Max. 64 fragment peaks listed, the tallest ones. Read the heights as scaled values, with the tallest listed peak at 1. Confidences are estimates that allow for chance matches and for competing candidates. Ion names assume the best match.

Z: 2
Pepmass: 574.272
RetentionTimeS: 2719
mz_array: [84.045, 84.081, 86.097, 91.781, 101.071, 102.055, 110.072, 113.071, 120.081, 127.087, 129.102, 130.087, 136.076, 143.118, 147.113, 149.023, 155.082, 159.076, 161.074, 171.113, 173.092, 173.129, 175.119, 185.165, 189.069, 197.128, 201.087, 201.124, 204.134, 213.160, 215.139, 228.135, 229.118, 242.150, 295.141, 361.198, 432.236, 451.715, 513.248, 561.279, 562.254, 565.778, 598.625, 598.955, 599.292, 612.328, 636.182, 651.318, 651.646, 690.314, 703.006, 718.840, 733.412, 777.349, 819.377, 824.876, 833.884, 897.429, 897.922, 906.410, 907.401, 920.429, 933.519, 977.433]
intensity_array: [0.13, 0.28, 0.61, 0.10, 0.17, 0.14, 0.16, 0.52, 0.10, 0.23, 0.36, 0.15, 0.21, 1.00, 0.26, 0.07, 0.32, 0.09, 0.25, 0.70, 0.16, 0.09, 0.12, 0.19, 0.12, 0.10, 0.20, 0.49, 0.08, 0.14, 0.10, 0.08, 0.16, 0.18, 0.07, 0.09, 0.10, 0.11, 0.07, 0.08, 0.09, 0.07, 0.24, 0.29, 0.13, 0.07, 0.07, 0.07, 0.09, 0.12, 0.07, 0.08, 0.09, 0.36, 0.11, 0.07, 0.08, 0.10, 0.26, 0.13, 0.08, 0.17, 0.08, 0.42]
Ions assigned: 175.12 -> y1, 361.20 -> y2, 432.24 -> y3, 561.28 -> y4, 690.31 -> y5, 777.35 -> y6, 977.43 -> y8, 171.11 -> b2, 242.15 -> b3, 143.12 -> a2, 84.05 -> E-H2O immonium, 102.06 -> E immonium
Matches:
1. AVAESEEAWR (99%)
Mods: none
Elemental formula: C49H74N14O18
Theoretical neutral mass: 1146.5306 Da
Cleavages seen: 8 of 9
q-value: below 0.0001
Protein match: Rootletin (Crocc, Q8CJ40)
Location: 1552-1561
Measured neutral mass: 1146.529 Da

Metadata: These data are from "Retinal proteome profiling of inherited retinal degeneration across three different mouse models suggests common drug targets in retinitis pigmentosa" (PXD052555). The specimen is from Mus musculus. Proteolytic enzyme: trypsin. MS instrument: Q Exactive | fragmentation: HCD.